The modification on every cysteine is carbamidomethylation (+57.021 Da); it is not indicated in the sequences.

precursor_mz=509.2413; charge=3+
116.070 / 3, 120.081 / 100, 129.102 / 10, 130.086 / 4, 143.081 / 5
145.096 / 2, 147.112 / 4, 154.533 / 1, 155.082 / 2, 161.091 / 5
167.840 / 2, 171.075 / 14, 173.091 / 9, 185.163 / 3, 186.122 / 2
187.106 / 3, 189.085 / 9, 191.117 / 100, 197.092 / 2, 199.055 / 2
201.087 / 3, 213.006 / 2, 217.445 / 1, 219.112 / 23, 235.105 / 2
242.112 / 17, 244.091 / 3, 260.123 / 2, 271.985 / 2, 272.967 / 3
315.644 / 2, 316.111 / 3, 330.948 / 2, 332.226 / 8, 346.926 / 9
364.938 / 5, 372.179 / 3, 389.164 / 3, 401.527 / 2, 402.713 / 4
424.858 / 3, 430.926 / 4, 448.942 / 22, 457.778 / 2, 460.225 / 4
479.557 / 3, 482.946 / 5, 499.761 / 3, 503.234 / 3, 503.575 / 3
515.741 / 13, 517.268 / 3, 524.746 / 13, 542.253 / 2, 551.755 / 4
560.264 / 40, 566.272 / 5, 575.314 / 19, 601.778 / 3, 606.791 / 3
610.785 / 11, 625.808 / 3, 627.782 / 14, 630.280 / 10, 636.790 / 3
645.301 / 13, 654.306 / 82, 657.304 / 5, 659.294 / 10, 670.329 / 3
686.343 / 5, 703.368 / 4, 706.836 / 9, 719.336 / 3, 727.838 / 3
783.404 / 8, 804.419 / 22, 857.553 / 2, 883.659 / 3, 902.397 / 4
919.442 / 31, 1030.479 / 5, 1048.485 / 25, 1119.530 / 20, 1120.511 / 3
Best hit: AFSTAEDTQNEGKK
Confidence: 99%
Modifications: none; Formula: C63H100N18O26; Theoretical neutral mass: 1524.7056 Da; Explained intensity: 77%; From protein: Translation initiation factor IF-3, mitochondrial (MTIF3, Q9H2K0); Protein positions: 54-67; Taxon: Homo sapiens; Neutral mass: 1524.702 Da
Peak annotations: imm F (120.08), y1-H2O (129.10), y1-NH3 (130.09), int TA-CO (145.10), y1 (147.11), int TA-H2O (155.08), int ST-CO (161.09), int ST-H2O (171.08), int TA (173.09), int GK (186.12), int ST (189.09), a2 (191.12), int AE (201.09), b2 (219.11), int FS (235.11), int STA-H2O (242.11), int NE (244.09), int STA (260.12), int AED (316.11), y3 (332.23), int STAE (389.16), y7++ (402.71), y8++ (460.23), p-H2O+++ (503.23), y9-H2O++ (515.74), y9++ (524.75), y10-NH3++ (551.76), y10++ (560.26), y5 (575.31), y11-H2O++ (601.78), y11++ (610.79), y12-H2O++ (645.30), y12++ (654.31), y6-NH3 (686.34), y6 (703.37), y13++ (727.84), y7 (804.42), y8 (919.44), y9-H2O (1030.48), y9 (1048.49), y10 (1119.53)

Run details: The analysed material came from Homo sapiens. Peptides were generated by digestion with trypsin. Fragmentation technique: HCD.